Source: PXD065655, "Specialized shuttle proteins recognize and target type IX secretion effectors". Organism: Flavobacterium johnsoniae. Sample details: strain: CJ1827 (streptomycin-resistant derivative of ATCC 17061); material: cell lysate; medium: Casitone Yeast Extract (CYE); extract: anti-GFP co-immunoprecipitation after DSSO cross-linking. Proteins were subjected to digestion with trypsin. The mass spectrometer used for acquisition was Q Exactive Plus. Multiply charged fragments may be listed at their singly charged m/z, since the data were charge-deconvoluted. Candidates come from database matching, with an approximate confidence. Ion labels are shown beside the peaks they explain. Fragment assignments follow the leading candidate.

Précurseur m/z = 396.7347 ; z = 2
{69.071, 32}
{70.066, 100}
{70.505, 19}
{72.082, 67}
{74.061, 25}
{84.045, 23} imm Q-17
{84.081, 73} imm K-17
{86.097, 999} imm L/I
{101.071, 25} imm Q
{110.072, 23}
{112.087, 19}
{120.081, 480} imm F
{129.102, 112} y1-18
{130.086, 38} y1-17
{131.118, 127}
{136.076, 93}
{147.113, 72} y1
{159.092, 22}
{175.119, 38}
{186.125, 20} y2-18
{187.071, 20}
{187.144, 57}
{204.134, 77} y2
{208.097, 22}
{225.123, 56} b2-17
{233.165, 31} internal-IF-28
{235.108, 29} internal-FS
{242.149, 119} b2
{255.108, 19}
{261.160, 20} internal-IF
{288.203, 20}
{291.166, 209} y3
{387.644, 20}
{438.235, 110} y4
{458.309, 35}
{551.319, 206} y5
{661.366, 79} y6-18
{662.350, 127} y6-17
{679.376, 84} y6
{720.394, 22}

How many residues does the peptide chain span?
7 amino acid residues.

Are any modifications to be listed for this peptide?
No, none.

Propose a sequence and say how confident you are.
IQIFSGK
ID confidence: 0.99
Competing matches: n/a

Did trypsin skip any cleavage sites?
It has none.

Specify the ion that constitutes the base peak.
The signal at m/z 86.097 is annotated imm L/I: the immonium ion of leucine or isoleucine.

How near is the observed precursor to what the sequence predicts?
By calculation the m/z is 396.7343, which means an error of +0.9 ppm.

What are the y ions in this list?
y1, y2, y3, y4, y5 and y6.